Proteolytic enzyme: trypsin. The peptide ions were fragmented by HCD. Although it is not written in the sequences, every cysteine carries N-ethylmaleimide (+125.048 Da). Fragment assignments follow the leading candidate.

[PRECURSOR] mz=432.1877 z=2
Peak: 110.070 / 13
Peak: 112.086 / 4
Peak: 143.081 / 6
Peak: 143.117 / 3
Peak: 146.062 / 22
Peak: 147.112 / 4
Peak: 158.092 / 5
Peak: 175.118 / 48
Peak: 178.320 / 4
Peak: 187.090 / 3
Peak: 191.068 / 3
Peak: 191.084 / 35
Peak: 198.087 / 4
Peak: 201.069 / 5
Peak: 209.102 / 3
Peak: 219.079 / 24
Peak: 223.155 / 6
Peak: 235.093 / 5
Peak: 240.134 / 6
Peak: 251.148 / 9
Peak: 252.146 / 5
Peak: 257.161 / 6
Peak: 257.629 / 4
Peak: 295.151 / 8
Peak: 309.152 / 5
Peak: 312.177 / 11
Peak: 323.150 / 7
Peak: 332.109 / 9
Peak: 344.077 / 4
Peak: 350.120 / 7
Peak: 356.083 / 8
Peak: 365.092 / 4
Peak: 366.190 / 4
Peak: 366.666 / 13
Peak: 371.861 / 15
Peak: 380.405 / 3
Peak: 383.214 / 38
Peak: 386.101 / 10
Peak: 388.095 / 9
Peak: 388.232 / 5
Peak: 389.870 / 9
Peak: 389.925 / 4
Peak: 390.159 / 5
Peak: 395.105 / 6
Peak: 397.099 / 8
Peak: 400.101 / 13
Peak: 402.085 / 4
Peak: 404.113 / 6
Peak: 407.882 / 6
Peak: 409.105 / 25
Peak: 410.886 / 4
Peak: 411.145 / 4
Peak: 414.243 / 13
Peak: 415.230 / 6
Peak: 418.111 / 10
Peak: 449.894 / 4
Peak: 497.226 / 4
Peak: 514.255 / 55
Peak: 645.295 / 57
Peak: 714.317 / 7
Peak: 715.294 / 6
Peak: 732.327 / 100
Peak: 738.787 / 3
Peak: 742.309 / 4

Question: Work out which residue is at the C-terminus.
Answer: Arginine (R).

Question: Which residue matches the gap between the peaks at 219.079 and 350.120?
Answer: The gap is 131.041, which matches methionine (M), residue mass 131.040.

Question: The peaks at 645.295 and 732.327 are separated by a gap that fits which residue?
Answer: Spacing 87.032 -> serine (S), residue mass 87.032.

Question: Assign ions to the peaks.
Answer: 175.12 = y1 +R, 312.18 = y2 +H, 383.21 = y3 +A, 514.26 = y4 +M, 257.63 = y4 2+, 645.30 = y5 +M, 323.15 = y5 2+, 732.33 = y6 +S, 366.67 = y6 2+, 219.08 = b2 +MS, 350.12 = b3 +M, 158.09 = y1-NH3, 295.15 = y2-NH3, 366.19 = y3-NH3, 497.23 = y4-NH3, 714.32 = y6-H2O, 715.29 = y6-NH3, 201.07 = b2-H2O, 332.11 = b3-H2O, 191.08 = a2, 209.10 = int(AH), 110.07 = Imm-H, 112.09 = Imm-R-NH3

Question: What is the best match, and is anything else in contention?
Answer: MSMMAHR
Est. probability: 99%

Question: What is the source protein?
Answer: DNA-directed RNA polymerase subunit (YALI1_C23707g, A0A1H6Q4R1, Yarrowia lipolytica), residues 458 to 464; number of other genes with the same peptide: 6.

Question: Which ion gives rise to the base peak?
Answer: The ion at m/z 732.327 is y6, corresponding to the last 6 residues (SMMAHR), charge 1+.